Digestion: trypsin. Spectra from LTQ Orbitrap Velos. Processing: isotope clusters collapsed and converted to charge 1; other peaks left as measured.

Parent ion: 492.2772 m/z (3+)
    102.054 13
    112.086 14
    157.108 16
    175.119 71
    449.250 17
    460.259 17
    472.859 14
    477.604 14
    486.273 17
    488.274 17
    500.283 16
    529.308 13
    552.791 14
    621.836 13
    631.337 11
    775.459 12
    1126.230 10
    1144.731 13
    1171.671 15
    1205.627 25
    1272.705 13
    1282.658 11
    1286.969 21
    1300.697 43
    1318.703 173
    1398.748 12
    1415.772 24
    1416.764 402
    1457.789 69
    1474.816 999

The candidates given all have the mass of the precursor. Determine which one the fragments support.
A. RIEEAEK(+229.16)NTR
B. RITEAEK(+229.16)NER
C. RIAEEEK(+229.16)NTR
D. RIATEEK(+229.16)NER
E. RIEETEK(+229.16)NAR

Answer B: RITEAEK(+229.16)NER. Matched b and y ion counts: 4 for A, 10 for B, 4 for C, 7 for D and 4 for E.

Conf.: 0.99
Labelled peaks:
parent+	1474.816
y9+	1318.703
y1+	175.119
b9+	1300.697
y8+	1205.627
parent-H2O+++	486.273
y6++	488.274
y1-H2O+	157.108
b4+	500.283
b8+	1171.671
y7++	552.791
immonium R-NH3	112.086
immonium E	102.054
a9+	1272.705
b7++	529.308
y4+	775.459